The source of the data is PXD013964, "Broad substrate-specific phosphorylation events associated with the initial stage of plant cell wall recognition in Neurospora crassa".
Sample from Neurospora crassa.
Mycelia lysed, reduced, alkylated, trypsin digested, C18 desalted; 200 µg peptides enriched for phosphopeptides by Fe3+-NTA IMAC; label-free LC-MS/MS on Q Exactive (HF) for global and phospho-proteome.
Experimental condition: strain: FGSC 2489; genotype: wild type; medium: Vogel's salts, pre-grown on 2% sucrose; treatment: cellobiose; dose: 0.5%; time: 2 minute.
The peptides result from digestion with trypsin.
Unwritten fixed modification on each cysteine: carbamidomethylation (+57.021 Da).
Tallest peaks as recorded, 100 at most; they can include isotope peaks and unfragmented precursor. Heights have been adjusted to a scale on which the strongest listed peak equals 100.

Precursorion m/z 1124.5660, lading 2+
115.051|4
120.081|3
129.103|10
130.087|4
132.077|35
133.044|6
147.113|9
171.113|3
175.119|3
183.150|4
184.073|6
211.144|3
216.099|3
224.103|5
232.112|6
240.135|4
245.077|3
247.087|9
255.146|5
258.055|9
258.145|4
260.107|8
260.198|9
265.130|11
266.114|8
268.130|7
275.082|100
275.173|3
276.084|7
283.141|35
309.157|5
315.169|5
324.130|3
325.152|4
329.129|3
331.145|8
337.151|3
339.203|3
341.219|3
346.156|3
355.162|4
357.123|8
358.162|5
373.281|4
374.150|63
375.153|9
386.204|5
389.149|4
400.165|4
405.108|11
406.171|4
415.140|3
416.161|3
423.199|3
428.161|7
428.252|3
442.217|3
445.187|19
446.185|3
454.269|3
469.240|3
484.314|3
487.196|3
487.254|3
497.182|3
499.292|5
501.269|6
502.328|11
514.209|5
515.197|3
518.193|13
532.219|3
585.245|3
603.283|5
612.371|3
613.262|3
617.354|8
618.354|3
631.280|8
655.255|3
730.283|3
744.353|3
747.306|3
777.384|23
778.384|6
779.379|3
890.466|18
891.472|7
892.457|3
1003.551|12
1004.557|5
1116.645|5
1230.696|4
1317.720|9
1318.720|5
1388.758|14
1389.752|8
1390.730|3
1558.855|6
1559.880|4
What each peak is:
147.113 y1
260.198 y2
373.281 y3
502.328 y4
617.354 y5
777.384 y6
890.466 y7
1003.551 y8
1116.645 y9
1230.696 y10
1317.720 y11
1388.758 y12
1558.855 y14
275.082 b2
374.150 b3
445.187 b4
532.219 b5
747.306 b8
129.103 y1-H2O
130.087 y1-NH3
484.314 y4-H2O
258.055 b2-NH3
357.123 b3-NH3
428.161 b4-NH3
514.209 b5-H2O
515.197 b5-NH3
730.283 b8-NH3
247.087 a2
346.156 a3
171.113 VA internal
216.099 SAG internal
232.112 CV-CO internal
240.135 VAS-H2O internal
245.077 DE internal
258.145 VAS internal
260.107 CV internal
315.169 SNL internal
331.145 CVA internal
341.219 NLL internal
358.162 DEL internal
386.204 IASN internal
389.149 LCD internal
405.108 CDE internal
428.252 SNLL internal
518.193 LCDE internal
133.044 immonium C(cam)
276.084 b2 13C
375.153 b3 13C
618.354 y5 13C
778.384 y6 13C
891.472 y7 13C
1004.557 y8 13C
1318.720 y11 13C
1389.752 y12 13C
Possible sequences:
1. NCVASSAGIASNLLLCDELLK (prob. 0.99)
Modifications: only the fixed ones
Precursor error: -2.9 ppm
Cleavages seen: 18 of 20
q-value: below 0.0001
Protein: T-complex protein 1 subunit zeta (NCU09709, Q7S2R7)
Protein positions: 505-525
Species: Neurospora crassa